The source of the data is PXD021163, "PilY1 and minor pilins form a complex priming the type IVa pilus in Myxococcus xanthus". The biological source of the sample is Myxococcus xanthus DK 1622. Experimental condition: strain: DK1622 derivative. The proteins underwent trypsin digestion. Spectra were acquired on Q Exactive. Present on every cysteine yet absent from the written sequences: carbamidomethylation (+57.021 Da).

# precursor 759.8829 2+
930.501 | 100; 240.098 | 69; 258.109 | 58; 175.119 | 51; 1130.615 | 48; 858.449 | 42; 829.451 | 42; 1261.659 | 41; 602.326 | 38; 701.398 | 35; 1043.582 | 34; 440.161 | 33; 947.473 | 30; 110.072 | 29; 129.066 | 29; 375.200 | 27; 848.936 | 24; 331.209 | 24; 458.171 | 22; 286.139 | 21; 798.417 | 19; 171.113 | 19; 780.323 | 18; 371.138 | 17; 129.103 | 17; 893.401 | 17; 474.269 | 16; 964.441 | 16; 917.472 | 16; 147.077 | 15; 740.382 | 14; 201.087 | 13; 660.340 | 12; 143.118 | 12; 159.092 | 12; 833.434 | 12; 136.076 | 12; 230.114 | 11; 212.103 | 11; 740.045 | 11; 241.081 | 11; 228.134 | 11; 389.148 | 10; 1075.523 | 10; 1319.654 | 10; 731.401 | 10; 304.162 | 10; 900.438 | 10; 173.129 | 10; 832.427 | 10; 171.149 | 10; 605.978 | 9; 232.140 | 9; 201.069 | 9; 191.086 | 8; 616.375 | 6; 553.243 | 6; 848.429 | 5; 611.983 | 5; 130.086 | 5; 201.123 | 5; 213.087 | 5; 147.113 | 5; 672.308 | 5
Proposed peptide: EQMSLTQVQVAER, 99%
Mods: none; Elemental formula: C62H107N19O23S; Theoretical neutral mass: 1517.7508 Da; Matched intensity: 56%; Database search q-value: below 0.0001; Taxon: Myxococcus xanthus; Neutral mass: 1517.751 Da; Stretches of unproven order: E1-Q2
Assignments:
143.12,int VA-CO
171.11,int VA
173.13,int SL-CO
175.12,y1+
201.09,int AE
201.12,int SL
228.13,int QV
230.11,a2+
240.10,b2-H2O+
241.08,b2-NH3+
258.11,b2+
304.16,y2+
371.14,b3-H2O+
375.20,y3+
389.15,b3+
458.17,b4-H2O+
474.27,y4+
602.33,y5+
672.31,b6-H2O+
701.40,y6+
829.45,y7+
930.50,y8+
1043.58,y9+
1130.62,y10+
1261.66,y11+